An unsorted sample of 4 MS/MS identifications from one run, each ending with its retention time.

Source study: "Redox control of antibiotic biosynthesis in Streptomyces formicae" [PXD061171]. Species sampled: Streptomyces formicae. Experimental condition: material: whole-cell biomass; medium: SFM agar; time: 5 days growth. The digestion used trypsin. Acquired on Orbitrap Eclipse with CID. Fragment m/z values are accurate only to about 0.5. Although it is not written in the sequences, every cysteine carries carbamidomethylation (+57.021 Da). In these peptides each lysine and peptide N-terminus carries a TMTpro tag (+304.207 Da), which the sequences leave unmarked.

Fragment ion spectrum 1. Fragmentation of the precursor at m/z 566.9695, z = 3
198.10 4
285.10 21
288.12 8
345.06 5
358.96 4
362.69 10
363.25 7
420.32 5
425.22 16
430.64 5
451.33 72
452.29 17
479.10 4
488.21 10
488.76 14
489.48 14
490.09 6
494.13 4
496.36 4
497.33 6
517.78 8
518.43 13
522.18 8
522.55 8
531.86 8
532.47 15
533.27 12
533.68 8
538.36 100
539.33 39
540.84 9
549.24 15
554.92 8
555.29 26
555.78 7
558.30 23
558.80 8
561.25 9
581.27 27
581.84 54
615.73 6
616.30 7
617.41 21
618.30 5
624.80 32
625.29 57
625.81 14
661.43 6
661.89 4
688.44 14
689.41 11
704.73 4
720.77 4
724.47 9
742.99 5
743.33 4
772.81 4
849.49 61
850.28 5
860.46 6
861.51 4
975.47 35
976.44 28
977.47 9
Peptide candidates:
1. PSGAAGDDWSK, 99%
Ions assigned:
y1 +K: 451.33
y2 +S: 538.36
y3 +W: 724.47
y3^2: 362.69
y4^2 +D: 420.32
b4: 617.41
b5 +A: 688.44
b7 +GD: 860.46
b8 +D: 975.47
b8^2: 488.21
b9^2 +W: 581.27
b10^2 +S: 625.29
a3: 518.43
prec-H2O^3: 561.25
y1+i: 452.29
y2+i: 539.33
b4+i: 618.30
b7+i: 861.51
tR = 56.6 min

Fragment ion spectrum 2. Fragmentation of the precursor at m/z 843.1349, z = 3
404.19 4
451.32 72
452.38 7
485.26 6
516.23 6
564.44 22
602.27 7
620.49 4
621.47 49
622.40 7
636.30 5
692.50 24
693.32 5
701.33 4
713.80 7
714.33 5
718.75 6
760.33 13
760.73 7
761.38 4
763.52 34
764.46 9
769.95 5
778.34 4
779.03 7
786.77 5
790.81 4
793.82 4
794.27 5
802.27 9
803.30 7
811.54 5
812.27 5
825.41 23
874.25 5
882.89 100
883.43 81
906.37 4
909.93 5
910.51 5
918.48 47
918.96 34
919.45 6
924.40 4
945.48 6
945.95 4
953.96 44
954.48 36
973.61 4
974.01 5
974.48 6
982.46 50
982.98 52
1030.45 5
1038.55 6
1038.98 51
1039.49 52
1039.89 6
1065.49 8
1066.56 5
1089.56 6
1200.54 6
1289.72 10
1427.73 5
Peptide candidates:
1. PNPFPTMSIFDNVAAGLK, 99%
Ions assigned:
y1 +K: 451.32
y2 +L: 564.44
y3 +G: 621.47
y4 +A: 692.50
y5 +A: 763.52
b4: 760.33
b7 +PTM: 1089.56
b9 +SI: 1289.72
b13^2: 882.89
b14^2 +A: 918.48
b15^2 +A: 953.96
b16^2 +G: 982.98
b17^2 +L: 1039.49
b16-H2O^2: 973.61
y1+i: 452.38
y3+i: 622.40
y4+i: 693.32
y5+i: 764.46
tR = 104.3 min

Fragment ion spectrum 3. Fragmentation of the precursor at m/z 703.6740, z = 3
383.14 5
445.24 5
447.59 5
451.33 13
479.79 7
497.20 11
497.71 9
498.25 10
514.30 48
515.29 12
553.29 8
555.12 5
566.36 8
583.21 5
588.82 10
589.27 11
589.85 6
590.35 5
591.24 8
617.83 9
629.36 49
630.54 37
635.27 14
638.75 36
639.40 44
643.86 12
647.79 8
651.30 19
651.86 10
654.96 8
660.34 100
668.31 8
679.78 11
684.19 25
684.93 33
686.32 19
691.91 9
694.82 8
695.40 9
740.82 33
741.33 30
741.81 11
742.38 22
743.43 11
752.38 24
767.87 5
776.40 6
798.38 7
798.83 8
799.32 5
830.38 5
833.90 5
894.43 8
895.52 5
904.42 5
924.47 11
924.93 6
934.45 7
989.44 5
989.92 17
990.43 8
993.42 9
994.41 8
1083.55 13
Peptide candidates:
1. DWCQVDCVLDPERL, 99%
Ions assigned:
y4: 514.30
y5 +D: 629.36
y12^2: 752.38
b4: 894.43
b5 +V: 993.42
b7^2 +DC: 635.27
b8^2 +V: 684.19
b9^2 +L: 740.82
b10^2 +D: 798.83
b13^2 +PER: 989.92
y4-NH3 or b5^2: 497.20
y4+i: 515.29
b4+i: 895.52
tR = 89.2 min

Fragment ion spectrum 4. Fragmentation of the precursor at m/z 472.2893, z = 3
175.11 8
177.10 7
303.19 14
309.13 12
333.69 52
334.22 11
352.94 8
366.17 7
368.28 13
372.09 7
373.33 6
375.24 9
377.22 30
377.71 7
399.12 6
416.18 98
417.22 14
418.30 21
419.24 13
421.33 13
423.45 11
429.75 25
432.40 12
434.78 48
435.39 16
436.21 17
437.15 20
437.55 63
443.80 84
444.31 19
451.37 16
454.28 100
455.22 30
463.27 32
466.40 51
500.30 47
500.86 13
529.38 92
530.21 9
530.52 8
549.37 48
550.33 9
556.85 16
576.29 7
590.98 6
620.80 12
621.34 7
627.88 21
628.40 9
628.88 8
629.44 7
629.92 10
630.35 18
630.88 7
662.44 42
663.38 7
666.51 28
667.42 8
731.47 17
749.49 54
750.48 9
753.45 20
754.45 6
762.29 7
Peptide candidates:
1. IMLSHLLQR, 99%
Ions assigned:
y1 +R: 175.11
y2 +Q: 303.19
y3 +L: 416.18
y4 +L: 529.38
y5 +H: 666.51
y5^2: 333.69
y6 +S: 753.45
y6^2: 377.22
b1 +I: 418.30
b2 +M: 549.37
b3 +L: 662.44
b4 +S: 749.49
b4^2: 375.24
b5^2 +H: 443.80
b6^2 +L: 500.30
b7^2 +L: 556.85
b8^2 +Q: 620.80
b4-H2O: 731.47
b5-H2O^2: 434.78
prec-H2O^3: 466.40
y3+i: 417.22
y4+i: 530.21
b2+i: 550.33
b3+i: 663.38
y5+i: 667.42
b4+i: 750.48
y6+i: 754.45
tR = 81.0 min